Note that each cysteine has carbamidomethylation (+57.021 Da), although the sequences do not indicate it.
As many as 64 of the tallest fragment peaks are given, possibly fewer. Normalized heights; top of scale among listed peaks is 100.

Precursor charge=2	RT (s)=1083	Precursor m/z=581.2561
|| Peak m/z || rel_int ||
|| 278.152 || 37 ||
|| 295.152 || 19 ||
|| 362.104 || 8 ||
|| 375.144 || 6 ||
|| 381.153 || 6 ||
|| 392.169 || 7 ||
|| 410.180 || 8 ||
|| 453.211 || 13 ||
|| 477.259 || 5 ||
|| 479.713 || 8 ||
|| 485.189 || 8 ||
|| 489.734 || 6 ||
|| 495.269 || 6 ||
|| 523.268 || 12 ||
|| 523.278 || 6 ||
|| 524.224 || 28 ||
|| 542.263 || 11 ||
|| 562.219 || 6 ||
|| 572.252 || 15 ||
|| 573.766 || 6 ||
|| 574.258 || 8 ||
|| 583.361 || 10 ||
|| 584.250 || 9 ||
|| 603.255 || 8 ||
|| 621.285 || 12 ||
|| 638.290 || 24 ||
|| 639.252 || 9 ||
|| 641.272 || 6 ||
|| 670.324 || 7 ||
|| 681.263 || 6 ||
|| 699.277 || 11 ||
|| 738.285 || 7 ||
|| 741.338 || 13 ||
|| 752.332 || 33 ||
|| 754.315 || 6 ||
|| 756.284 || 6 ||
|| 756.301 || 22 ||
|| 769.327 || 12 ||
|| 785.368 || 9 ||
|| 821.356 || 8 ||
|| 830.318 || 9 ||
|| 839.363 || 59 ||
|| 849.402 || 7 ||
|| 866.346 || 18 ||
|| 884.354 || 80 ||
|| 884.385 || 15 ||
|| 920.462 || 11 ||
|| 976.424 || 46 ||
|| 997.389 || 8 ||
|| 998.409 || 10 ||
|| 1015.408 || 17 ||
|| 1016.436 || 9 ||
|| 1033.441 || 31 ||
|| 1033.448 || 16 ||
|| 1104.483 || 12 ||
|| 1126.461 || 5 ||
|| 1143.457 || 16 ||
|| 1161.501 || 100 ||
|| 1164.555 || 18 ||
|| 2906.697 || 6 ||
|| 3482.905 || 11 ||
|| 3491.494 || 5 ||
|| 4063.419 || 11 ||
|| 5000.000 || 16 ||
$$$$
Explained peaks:
y(2)	278.15
y(4)	524.22
y(5)	639.25
y(6)	752.33
y(7)	839.36
y(8)	976.42
y(9)	1033.44
y(10)	1104.48
b(5)	410.18
b(6)	523.27
b(7)	638.29
b(8)	769.33
b(9)	884.35
b(10)	1015.41
y(7)-H2O	821.36
y(8)-H2O²⁺	479.71
y(9)-NH3	1016.44
b(5)-H2O	392.17
b(9)-H2O	866.35
b(10)-H2O	997.39
a(6)	495.27
a(8)	741.34
prec-H2O²⁺	572.25
prec	1161.50
int DMD	362.10
int HSLD	453.21
Proposed peptides:
* GAGHSLDMDMK	0.99
Modified residues: none; Elemental formula: C46H76N14O17S2; Calculated monoisotopic mass: 1160.4954 Da; Precursor mass error: +1.9 ppm; Share of listed intensity explained: 63%; Bonds covered: 10 of 10

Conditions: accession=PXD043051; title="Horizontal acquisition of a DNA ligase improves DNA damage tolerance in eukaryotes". Taxonomy: Adineta vaga. The sample: material: whole animal soluble protein extract. Proteolysis: trypsin. Spectra were acquired on timsTOF Pro.